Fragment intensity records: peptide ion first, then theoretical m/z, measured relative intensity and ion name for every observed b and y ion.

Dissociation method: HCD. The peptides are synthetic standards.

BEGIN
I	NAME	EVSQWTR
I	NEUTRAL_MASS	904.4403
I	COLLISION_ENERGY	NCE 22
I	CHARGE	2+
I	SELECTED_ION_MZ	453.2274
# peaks
175.119[11] <y1>
229.118[17] <b2>
276.167[35] <y2>
295.656[8] <y4^2+>
316.150[1] <b3>
339.172[32] <y5^2+>
388.706[2] <y6^2+>
462.246[85] <y3>
590.305[18] <y4>
630.288[1] <b5>
677.337[100] <y5>
776.405[2] <y6>
END

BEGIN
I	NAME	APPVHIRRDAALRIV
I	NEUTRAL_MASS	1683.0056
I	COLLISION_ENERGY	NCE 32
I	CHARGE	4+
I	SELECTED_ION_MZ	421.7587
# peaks
118.086[2] <y1>
169.097[4] <b2>
231.170[1] <y2>
379.232[2] <y7^2+>
387.271[1] <y3>
440.605[2] <y11^3+>
457.283[1] <y8^2+>
473.628[6] <y12^3+>
505.979[100] <y13^3+>
538.330[14] <y14^3+>
571.393[1] <y5>
591.875[1] <y10^2+>
642.430[5] <y6>
660.405[1] <y11^2+>
709.939[1] <y12^2+>
727.429[1] <b13^2+>
757.457[1] <y7>
758.465[1] <y13^2+>
END

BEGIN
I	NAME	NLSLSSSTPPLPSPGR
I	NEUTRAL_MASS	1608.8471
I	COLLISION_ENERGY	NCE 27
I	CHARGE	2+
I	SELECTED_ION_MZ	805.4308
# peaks
175.119[2] <y1>
228.134[25] <b2>
232.140[1] <y2>
315.166[9] <b3>
329.193[10] <y3>
410.737[7] <y8^2+>
416.225[3] <y4>
428.250[3] <b4>
513.278[42] <y5>
515.282[5] <b5>
548.293[1] <y11^2+>
591.809[1] <y12^2+>
602.314[3] <b6>
626.362[1] <y6>
648.351[1] <y13^2+>
689.346[1] <b7>
691.867[1] <y14^2+>
723.415[7] <y7>
790.394[5] <b8>
820.468[100] <y8>
921.515[16] <y9>
1008.547[14] <y10>
1095.579[18] <y11>
1097.584[4] <b11>
1182.611[31] <y12>
1194.636[1] <b12>
1281.668[1] <b13>
1295.695[10] <y13>
1382.727[14] <y14>
END

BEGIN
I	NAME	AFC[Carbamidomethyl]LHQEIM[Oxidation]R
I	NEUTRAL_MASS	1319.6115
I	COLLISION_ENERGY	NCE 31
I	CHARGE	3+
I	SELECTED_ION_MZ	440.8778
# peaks
175.119[22] <y1>
219.113[19] <b2>
322.154[9] <y2>
379.143[5] <b3>
415.203[100] <y6^2+>
435.238[15] <y3>
471.745[24] <y7^2+>
551.760[79] <y8^2+>
564.281[27] <y4>
625.294[30] <y9^2+>
692.340[59] <y5>
829.398[33] <y6>
942.483[7] <y7>
END

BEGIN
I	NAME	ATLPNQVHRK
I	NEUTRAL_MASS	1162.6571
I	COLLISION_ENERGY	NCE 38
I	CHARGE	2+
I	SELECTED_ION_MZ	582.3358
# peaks
173.092[13] <b2>
303.214[7] <y2>
391.225[8] <y6^2+>
431.233[12] <b8^2+>
439.751[43] <y7^2+>
496.293[6] <y8^2+>
539.341[12] <y4>
667.400[15] <y5>
781.443[23] <y6>
878.495[100] <y7>
991.580[7] <y8>
END

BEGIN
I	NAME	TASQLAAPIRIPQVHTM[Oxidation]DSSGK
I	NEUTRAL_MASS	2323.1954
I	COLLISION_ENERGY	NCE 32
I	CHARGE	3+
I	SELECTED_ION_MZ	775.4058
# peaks
147.113[9] <y1>
173.092[46] <b2>
204.134[8] <y2>
260.124[8] <b3>
291.166[9] <y3>
378.198[25] <y4>
388.183[18] <b4>
439.687[8] <y8^2+>
493.225[8] <y5>
501.267[12] <b5>
736.370[7] <y13^2+>
741.308[13] <y7>
841.438[66] <y15^2+>
876.957[49] <y16^2+>
912.475[100] <y17^2+>
969.017[33] <y18^2+>
977.436[9] <y9>
1076.563[11] <y20^2+>
1202.547[8] <y11>
END

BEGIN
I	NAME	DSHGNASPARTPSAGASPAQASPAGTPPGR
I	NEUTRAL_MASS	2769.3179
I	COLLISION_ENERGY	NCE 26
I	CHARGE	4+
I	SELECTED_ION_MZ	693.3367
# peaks
175.119[1] <y1>
213.627[8] <y4^2+>
232.140[1] <y2>
264.150[1] <y5^2+>
329.193[3] <y3>
335.133[1] <b7^2+>
340.125[3] <b3>
376.706[80] <y8^2+>
397.147[1] <b4>
420.222[16] <y9^2+>
426.246[29] <y4>
455.741[1] <y10^2+>
493.231[1] <b16^3+>
497.228[1] <b10^2+>
511.190[1] <b5>
519.770[2] <y11^2+>
522.241[3] <b17^3+>
527.294[7] <y5>
547.752[2] <b11^2+>
554.592[5] <b18^3+>
578.271[13] <b19^3+>
582.227[3] <b6>
584.315[24] <y6>
596.279[1] <b12^2+>
603.815[4] <y13^2+>
620.958[14] <b20^3+>
639.795[3] <b13^2+>
644.637[45] <b21^3+>
647.331[1] <y14^2+>
655.352[12] <y7>
669.259[3] <b7>
673.647[18] <b22^3+>
675.313[4] <b14^2+>
703.824[4] <b15^2+>
705.998[1] <b23^3+>
729.677[2] <b24^3+>
739.343[22] <b16^2+>
748.684[1] <b25^3+>
752.405[100] <y8>
782.859[73] <b17^2+>
831.385[1] <b18^2+>
839.437[18] <y9>
866.904[26] <b19^2+>
910.474[9] <y10>
930.933[17] <b20^2+>
966.451[13] <b21^2+>
993.450[1] <b10>
1009.967[21] <b22^2+>
1038.533[1] <y11>
1094.497[1] <b11>
1109.570[1] <y12>
1173.047[1] <b26^2+>
1206.623[1] <y13>
1349.619[1] <b14>
1477.678[1] <b16>
1564.710[1] <b17>
END

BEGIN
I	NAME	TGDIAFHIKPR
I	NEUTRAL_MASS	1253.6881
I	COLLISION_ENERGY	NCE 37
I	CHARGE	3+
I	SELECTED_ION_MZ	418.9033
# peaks
159.076[32] <b2>
175.119[27] <y1>
272.172[36] <y2>
274.103[19] <b3>
325.708[89] <y5^2+>
399.243[21] <y6^2+>
400.267[50] <y3>
434.761[26] <y7^2+>
491.303[12] <y8^2+>
513.351[100] <y4>
577.327[10] <y10^2+>
650.410[78] <y5>
797.478[41] <y6>
868.515[39] <y7>
END

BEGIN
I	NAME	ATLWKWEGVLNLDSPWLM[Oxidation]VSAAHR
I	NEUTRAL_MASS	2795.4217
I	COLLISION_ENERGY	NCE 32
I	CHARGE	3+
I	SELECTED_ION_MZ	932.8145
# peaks
173.092[15] <b2>
175.119[44] <y1>
286.176[9] <b3>
312.178[24] <y2>
383.215[27] <y3>
454.252[34] <y4>
458.240[10] <b7^2+>
472.255[25] <b4>
541.284[100] <y5>
592.306[78] <y10^2+>
635.822[22] <y11^2+>
640.353[79] <y6>
706.390[12] <b12^2+>
786.430[26] <b6>
787.388[88] <y7>
807.420[10] <b14^2+>
900.472[67] <y8>
915.472[34] <b7>
972.494[24] <b8>
1071.562[42] <b9>
1086.551[39] <y9>
1183.604[60] <y10>
1207.614[28] <b21^2+>
1270.636[21] <y11>
1385.663[27] <y12>
END

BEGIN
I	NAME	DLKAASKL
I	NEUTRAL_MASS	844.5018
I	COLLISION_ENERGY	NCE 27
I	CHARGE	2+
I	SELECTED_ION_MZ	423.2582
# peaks
132.102[24] <y1>
229.118[19] <b2>
260.197[14] <y2>
309.203[77] <y6^2+>
347.229[15] <y3>
357.711[9] <b7^2+>
365.745[78] <y7^2+>
418.266[26] <y4>
428.250[22] <b4>
489.303[100] <y5>
499.287[21] <b5>
586.320[24] <b6>
617.398[68] <y6>
714.414[15] <b7>
730.482[1] <y7>
END

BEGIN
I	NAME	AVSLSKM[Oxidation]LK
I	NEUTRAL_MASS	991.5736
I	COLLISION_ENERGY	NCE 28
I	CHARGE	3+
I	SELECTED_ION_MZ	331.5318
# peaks
147.113[14] <y1>
171.113[18] <b2>
260.197[6] <y2>
311.683[13] <y5^2+>
368.225[19] <y6^2+>
371.229[1] <b4>
407.232[19] <y3>
411.741[51] <y7^2+>
461.276[8] <y8^2+>
535.327[13] <y4>
622.359[100] <y5>
735.443[12] <y6>
822.475[12] <y7>
END